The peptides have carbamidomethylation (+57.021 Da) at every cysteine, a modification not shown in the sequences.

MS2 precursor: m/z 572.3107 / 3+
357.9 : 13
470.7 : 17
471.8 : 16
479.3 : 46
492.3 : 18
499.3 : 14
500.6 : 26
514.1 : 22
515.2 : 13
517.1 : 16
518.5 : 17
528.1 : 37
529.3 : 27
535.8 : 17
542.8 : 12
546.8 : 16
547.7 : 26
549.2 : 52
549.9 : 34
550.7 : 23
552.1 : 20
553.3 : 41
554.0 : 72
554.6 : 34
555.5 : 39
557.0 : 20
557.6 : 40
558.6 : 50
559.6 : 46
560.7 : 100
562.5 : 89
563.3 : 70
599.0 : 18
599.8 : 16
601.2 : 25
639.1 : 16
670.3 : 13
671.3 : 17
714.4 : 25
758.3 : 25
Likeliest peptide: VR[+6.0201]PEIINESGNPSYK[+6.0201] - less likely
Neutral mass: 1713.910 Da
Ion assignments: 671.3: y6, 758.3: y7, 557.6: y10^2, 601.2: b5, 714.4: b6, 357.9: b6^2, 479.3: b8^2

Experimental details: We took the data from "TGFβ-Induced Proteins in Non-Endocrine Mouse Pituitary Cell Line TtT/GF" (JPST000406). Material from Mus musculus was analysed. Sample conditions: strain: TtT/GF; material: cultured cells; silac mix: vehicle (light) and TGFβ (heavy); fraction: fraction 11. Proteins were subjected to digestion with trypsin. Mass spectrometer: LTQ Orbitrap. Fragment masses are of low resolution, good to about 0.5 m/z.